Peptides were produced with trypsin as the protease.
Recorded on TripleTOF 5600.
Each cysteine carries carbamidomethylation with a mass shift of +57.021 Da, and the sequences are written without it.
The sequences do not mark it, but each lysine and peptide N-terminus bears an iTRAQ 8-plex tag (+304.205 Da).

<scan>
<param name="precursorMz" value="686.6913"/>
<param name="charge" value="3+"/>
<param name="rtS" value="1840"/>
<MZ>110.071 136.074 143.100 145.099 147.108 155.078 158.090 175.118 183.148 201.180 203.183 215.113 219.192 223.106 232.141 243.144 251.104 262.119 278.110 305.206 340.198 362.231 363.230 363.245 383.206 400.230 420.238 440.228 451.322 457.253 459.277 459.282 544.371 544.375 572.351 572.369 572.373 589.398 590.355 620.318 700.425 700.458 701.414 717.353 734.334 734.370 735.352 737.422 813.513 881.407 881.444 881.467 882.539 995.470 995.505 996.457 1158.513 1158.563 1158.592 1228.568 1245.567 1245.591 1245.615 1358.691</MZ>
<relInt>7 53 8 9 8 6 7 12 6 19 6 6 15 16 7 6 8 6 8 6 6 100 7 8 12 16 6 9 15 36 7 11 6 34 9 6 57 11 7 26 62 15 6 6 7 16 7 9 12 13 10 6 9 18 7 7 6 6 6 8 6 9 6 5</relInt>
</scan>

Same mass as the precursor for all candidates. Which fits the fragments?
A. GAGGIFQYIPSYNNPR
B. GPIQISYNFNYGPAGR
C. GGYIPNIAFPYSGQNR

B
b and y ion matches: 2 for A, 14 for B and 2 for C.

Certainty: very strong
Matched peaks: 136.074: Imm-Y, 158.090: y1-NH3, 175.118: y1, 215.113: y2-NH3, 223.106: int SY-CO, 232.141: y2, 251.104: int SY, 262.119: int NF, 362.231: b1, 383.206: y4-NH3, 400.230: y4, 440.228: y5-NH3, 457.253: y5, 459.282: b2, 544.375: a3, 572.373: b3, 620.318: y6, 700.425: b4, 734.370: y7, 735.352: y13-NH3++, 813.513: b5, 882.539: b6-H2O, 995.470: y9, 1158.513: y10, 1245.567: y11